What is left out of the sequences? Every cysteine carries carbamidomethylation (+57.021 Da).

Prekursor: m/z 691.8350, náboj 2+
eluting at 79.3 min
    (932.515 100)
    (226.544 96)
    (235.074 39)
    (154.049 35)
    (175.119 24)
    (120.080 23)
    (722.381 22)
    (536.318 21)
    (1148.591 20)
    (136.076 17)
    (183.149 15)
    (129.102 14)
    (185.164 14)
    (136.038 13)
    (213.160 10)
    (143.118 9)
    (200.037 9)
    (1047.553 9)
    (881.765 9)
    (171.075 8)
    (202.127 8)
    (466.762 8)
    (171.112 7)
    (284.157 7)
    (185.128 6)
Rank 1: SM[Oxidation]TDPIADFLTR
Posterior probability: 0.99
Other contenders: nothing close
Mods: oxidation on M2 | Formula: C59H95N15O21S | Monoisotopic mass: 1381.6548 Da | Precursor error: +0.5 ppm | Matched intensity: 52% | Cleavages seen: 6 of 11 | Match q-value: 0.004 | Precursor neutral mass: 1381.655 Da | Residues the ladder does not order: S1-M2, P5-I6, A7-D8, F9-T11
Peak identities: 120.080: imm. F, 171.075: b2-CH4SO, 175.119: y1, 185.128: IA internal, 235.074: b2, 466.762: y8++, 536.318: y4, 722.381: y6, 932.515: y8, 1047.553: y9, 1148.591: y10

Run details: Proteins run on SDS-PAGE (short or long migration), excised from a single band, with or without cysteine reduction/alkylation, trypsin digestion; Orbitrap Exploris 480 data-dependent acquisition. Sample details: material: tomb wall material. Digestion was done with trypsin. Fragmentation: HCD; instrument: Orbitrap Exploris 480.